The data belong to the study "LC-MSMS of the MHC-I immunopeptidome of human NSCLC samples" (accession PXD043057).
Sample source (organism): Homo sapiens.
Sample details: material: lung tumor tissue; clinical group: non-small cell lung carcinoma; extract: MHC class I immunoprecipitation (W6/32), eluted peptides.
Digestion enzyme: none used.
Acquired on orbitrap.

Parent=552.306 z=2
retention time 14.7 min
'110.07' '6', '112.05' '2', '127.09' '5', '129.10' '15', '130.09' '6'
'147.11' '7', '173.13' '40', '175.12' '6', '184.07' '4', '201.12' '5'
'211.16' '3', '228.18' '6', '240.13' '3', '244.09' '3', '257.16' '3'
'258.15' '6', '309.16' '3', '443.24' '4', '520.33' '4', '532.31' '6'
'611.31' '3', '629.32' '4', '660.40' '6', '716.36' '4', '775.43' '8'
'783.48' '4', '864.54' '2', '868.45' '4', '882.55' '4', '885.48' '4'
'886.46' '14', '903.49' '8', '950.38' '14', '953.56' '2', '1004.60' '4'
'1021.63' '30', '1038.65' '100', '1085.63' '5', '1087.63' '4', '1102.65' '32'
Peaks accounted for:
129.10: y1-H2O
130.09: y1-NH3
147.11: y1
173.13: a2
201.12: b2
257.16: y2-H2O
258.15: y2-NH3
443.24: y8-H2O++
532.31: y5
611.31: b6-H2O
629.32: b6
660.40: y6
716.36: b7
775.43: y7
885.48: y8-H2O
886.46: y8-NH3
903.49: y8
Possible sequences:
#1 SIQDKGSIQK [0.99]
Molecular formula: C46H82N14O17
Monoisotopic mass: 1102.5982 Da
Share of listed intensity explained: 36%
Backbone bonds with an ion: 7 of 9
Taxon: Homo sapiens
Order not shown by the fragments: S1-I2, I8-Q9